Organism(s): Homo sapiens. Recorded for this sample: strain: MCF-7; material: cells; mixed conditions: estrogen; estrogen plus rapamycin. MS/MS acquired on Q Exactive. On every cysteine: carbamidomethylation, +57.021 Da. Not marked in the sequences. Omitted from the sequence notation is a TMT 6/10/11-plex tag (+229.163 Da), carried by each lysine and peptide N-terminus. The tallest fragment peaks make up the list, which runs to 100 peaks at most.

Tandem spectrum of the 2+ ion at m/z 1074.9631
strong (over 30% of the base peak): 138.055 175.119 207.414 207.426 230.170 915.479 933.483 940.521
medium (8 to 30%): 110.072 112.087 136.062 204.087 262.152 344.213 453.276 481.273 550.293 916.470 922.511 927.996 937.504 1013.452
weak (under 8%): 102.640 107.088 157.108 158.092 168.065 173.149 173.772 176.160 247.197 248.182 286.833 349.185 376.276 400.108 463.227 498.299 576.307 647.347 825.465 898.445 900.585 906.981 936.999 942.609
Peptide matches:
1. NHS(+79.97)GS(+79.97)RT(+79.97)PPVALNSSR - very strong
PTMs: phosphorylation on S3, phosphorylation on S5 and phosphorylation on T7; Chemical formula: C76[13C]4H137N27[15N]O35P3; Calculated mass: 2147.9119 Da; Intensity explained: 47%; Backbone bonds with an ion: 9 of 15; Protein match: Serine/arginine repetitive matrix protein 2 (SRRM2, Q9UQ35); Protein positions: 2098-2113; Taxon: Homo sapiens; Order not fixed by the main ion series: S3-T7, P8-V10
Fragment ions: 175.119 y1, 262.152 y2, 349.185 y3, 463.227 y4, 576.307 y5, 647.347 y6, 940.521 y9, 344.213 b1, 481.273 b2, 157.108 y1-H2O, 158.092 y1-NH3, 825.465 y8-H2O, 922.511 y9-H2O, 550.293 b3-H3PO4, 453.276 a2, 110.072 H immonium, 112.087 R-NH3 immonium, 230.170 tag ion